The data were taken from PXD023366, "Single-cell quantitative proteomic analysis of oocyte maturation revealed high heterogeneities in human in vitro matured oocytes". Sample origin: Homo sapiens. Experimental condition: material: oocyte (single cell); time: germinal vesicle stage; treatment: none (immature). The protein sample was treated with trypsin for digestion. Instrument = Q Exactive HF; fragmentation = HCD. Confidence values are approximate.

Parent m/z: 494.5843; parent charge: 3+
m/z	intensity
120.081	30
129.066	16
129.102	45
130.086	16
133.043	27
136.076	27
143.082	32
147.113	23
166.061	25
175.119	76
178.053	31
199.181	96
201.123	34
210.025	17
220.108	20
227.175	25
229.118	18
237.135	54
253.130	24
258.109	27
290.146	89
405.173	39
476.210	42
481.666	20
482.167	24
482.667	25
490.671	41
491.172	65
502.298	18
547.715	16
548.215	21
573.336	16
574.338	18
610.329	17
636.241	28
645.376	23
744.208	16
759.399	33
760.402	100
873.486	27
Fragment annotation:
253.130: y(2)+ +PH
610.329: y(5)+ +TQK
143.082: b(2)+ +AA
258.109: b(3)+ +D
Top candidate: AADLQLEMTQKPH (prob. 0.40)
Precursor neutral mass: 1480.731 Da